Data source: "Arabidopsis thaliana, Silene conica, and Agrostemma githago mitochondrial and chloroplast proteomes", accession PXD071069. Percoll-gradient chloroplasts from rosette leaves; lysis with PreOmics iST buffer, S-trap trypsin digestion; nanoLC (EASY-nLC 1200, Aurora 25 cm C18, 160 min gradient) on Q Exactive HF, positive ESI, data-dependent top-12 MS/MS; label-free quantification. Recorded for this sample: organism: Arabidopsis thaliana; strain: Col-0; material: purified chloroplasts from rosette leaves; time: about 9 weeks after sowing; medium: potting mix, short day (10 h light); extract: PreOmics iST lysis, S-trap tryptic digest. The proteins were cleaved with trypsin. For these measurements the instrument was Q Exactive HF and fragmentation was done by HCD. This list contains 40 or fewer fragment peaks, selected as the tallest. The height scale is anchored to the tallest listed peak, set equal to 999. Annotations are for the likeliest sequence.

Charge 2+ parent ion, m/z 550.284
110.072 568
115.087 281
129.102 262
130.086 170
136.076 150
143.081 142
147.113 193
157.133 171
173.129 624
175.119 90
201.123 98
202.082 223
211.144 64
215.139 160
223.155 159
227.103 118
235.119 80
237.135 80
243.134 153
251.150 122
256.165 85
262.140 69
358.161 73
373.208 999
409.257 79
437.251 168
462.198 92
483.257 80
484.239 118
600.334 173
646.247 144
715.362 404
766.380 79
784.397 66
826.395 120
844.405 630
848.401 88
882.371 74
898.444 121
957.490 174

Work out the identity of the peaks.
a2 = 115.09; y1-H2O = 129.10; y1-NH3 = 130.09; b2 = 143.08; y1 = 147.11; internal IE-CO = 215.14; internal PE = 227.10; internal IE = 243.13; b3 = 256.17; internal IED = 358.16; y3 = 373.21; y4-H2O = 483.26; y4-NH3 = 484.24; y5 = 600.33; y6 = 715.36; y7-H2O = 826.40; y7 = 844.41; y8 = 957.49

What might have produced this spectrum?
AAIEDVQPEK
Match confidence: 0.99